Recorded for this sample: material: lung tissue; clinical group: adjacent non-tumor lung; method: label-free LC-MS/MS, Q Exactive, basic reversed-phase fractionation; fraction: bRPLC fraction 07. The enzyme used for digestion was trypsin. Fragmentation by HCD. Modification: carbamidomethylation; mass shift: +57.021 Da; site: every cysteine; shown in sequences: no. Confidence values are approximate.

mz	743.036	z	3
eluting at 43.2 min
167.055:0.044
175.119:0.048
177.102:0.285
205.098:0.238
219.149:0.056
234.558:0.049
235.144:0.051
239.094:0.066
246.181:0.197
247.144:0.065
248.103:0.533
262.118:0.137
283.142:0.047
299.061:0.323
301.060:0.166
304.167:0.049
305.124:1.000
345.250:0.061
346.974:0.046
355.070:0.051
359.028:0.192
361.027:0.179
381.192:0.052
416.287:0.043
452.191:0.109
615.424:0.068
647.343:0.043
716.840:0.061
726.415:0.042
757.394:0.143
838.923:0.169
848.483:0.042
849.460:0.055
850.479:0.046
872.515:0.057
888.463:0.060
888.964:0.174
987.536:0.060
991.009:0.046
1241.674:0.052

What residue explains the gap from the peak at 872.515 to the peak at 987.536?
The step is 115.021; aspartate (D) has residue mass 115.027 and matches it.

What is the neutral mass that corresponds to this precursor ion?
From (m/z − 1.00728) × 3 we get 2226.086 Da.

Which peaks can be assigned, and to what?
- 246.181: y2 +VK
- 345.250: y3 +V
- 416.287: y4 +A
- 615.424: y6 +KA
- 872.515: y9 +AAD
- 987.536: y10 +D
- 757.394: y14++
- 838.923: y15++ +Y
- 888.463: y16++ +V
- 248.103: b2 +[Carbamyl]-GF
- 305.124: b3 +G
- 452.191: b4 +F
- 177.102: int(FG-CO)
- 205.098: int(FG)
- 219.149: int(FV-CO)
- 247.144: int(FV)
- 304.167: int(GFV)

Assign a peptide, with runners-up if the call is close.
[Carbamyl]-GFGFVYFQNHDAADKAAVVK, probability 0.99

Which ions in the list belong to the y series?
y2, y3, y4, y6, y9, y10, y14, y15 and y16.

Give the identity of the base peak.
The peak at m/z 305.124 is b3: the first 3 residues (GFG), charge 1+.

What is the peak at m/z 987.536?
The ion at m/z 987.536 is y10, corresponding to the last 10 residues (DAADKAAVVK), charge 1+.